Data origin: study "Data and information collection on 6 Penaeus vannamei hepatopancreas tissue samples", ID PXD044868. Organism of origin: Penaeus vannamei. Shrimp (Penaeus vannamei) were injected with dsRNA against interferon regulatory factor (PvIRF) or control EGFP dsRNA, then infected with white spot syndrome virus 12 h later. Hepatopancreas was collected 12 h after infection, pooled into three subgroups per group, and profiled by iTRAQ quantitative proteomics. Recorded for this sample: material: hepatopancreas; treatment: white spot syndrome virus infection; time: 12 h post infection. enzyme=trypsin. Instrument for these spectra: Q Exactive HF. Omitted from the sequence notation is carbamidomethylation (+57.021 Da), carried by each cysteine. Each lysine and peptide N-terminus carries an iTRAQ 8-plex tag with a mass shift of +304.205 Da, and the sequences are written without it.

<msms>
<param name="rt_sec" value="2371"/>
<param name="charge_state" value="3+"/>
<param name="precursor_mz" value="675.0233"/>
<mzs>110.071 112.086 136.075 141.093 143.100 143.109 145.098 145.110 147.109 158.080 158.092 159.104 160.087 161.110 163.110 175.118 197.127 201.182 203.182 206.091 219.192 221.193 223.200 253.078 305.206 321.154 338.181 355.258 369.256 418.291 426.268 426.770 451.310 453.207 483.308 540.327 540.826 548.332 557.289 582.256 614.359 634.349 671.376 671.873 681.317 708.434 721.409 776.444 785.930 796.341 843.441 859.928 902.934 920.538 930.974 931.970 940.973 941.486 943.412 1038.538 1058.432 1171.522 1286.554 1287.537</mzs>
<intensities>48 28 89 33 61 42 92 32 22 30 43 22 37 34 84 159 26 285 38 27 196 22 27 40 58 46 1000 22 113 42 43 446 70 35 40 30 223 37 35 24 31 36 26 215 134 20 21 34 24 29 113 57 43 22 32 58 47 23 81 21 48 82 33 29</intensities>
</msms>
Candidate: KDIDFDVEDYR
Match probability: 0.99
Other candidates: nothing close
Mods: only the fixed ones; Elemental formula: C76[13C]14H139N21[15N]2O29; Theoretical neutral mass: 2022.0519 Da; Precursor mass error: -1.9 ppm; Matched intensity: 60%; Cleavages seen: 10 of 10; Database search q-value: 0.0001; Specificity: one end was not made by the enzyme
Annotated peaks: y1 = 175.118, y2 = 338.181, y3 = 453.207, y5 = 681.317, y6 = 796.341, y7 = 943.412, y8 = 1058.432, y9 = 1171.522, y10 = 1286.554, b1(2+) = 369.256, b2(2+) = 426.770, b3(2+) = 483.308, b4(2+) = 540.826, b5(2+) = 614.359, b6(2+) = 671.873, b7(2+) = 721.409, b8(2+) = 785.930, b9(2+) = 843.441, y1-NH3 = 158.092, y2-NH3 = 321.154, immonium R-NH3 = 112.086, immonium Y = 136.075